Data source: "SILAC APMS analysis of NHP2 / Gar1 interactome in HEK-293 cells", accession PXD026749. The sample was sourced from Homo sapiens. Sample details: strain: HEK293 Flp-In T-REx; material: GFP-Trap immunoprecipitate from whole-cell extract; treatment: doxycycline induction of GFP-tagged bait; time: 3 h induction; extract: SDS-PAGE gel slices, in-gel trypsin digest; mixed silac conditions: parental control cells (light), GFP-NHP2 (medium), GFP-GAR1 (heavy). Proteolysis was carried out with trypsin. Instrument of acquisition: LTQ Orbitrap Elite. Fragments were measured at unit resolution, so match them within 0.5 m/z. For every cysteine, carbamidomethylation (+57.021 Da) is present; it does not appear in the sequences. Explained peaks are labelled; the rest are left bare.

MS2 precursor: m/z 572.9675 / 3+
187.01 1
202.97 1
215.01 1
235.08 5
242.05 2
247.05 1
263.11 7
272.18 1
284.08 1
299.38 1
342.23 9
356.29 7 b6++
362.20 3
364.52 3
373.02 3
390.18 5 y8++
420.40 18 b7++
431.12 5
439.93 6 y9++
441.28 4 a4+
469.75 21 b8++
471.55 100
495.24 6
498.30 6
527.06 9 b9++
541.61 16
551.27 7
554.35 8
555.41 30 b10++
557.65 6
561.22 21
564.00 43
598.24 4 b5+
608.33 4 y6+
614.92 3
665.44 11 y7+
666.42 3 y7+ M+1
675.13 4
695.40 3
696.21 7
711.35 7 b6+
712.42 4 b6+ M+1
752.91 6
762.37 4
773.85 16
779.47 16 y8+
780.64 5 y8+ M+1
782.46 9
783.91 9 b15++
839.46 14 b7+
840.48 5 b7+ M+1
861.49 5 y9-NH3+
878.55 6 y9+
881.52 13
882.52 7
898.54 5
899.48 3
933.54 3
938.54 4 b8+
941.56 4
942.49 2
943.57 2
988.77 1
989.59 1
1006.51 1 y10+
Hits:
1. AHLM[Oxidation]EIQVNGGTVAEK[Label:2H(4)] - almost certain
Calculated monoisotopic mass: 1715.8814 Da | Mass error: -0.4 ppm | Share of listed intensity explained: 36% | Bonds covered: 7 of 15 | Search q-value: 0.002 | Protein: Large ribosomal subunit protein uL3 (RPL3, P39023) | Protein positions: 178-193 | Order taken from the database: A1-E5, G11-E15